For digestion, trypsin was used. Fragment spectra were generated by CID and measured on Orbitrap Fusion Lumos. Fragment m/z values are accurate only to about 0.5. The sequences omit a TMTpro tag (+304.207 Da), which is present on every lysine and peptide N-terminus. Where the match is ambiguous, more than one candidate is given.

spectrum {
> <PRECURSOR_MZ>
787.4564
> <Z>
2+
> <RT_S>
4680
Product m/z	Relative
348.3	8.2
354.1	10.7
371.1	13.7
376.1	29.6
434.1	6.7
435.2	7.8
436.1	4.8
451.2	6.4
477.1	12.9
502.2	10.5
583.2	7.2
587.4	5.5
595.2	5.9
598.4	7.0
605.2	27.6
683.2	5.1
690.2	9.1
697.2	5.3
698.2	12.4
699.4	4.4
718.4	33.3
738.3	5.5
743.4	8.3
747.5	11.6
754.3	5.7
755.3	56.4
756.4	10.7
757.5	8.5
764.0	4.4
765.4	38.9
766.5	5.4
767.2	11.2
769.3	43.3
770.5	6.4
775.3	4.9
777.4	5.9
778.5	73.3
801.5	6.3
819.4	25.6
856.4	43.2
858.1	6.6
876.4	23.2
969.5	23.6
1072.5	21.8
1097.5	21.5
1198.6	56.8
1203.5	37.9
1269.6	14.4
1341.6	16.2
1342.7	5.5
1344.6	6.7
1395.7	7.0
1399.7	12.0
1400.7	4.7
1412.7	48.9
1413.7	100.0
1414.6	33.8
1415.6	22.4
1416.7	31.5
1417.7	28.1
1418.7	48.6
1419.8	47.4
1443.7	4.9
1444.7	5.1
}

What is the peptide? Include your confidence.
ATQLTGPVMPVR - confident

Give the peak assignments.
354.1 y3-17
371.1 y3
376.1 b1
477.1 b2
502.2 y4
583.2 y5-18
605.2 b3
698.2 y6
699.4 y6 isotope
718.4 b4
738.3 y7-17
755.3 y7
756.4 y7 isotope
778.5 precursor-18^2+
801.5 b5-18
819.4 b5
856.4 y8
876.4 b6
969.5 y9
1072.5 b8
1097.5 y10
1198.6 y11
1203.5 b9
1399.7 b11
1400.7 b11 isotope

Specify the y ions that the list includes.
y3, y4, y6, y7, y8, y9, y10 and y11.

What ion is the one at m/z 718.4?
For m/z 718.4, the assignment is b4: the first 4 residues (ATQL), charge 1+.

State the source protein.
Large ribosomal subunit protein eL13 (RPL13, P26373), residues 147 to 158.

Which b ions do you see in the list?
b1, b2, b3, b4, b5, b6, b8, b9 and b11.